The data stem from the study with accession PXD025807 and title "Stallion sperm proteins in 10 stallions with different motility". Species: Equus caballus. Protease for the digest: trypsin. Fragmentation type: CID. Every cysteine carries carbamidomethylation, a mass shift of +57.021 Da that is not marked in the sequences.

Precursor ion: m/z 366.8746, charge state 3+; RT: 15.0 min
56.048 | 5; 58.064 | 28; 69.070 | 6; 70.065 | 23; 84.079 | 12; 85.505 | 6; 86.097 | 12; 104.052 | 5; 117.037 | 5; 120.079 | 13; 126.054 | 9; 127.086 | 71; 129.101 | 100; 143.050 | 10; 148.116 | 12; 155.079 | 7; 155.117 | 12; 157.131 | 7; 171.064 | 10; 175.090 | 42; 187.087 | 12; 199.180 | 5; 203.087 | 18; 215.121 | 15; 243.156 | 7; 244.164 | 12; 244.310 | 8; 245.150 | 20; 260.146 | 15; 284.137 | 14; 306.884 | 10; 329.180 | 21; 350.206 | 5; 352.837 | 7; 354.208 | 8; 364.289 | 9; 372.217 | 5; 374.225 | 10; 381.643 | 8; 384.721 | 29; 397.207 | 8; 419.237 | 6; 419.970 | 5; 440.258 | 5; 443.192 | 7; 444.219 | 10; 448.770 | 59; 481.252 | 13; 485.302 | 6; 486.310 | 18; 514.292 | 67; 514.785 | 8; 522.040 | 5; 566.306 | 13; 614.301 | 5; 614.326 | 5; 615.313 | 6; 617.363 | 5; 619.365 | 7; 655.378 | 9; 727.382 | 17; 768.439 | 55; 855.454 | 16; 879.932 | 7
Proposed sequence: AMKPWIQPK 98%
Mods: none
Molecular formula: C52H83N13O11S
Precursor mass error: -3.3 ppm
Explained intensity: 49%
Bond coverage: 6 of 8
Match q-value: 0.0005
Protein's organism: Bos taurus
Marked peaks: imm P (70.065); imm L/I (86.097); imm M (104.052); y1-H2O (129.101); a2 (175.090); b2 (203.087); y4^2 (243.156); y2 (244.164); y3-H2O (354.208); y3 (372.217); y6^2 (384.721); y7-NH3^2 (440.258); y7^2 (448.770); y4 (485.302); y8^2 (514.292); b5 (614.301); b6 (727.382); y6 (768.439); b7 (855.454)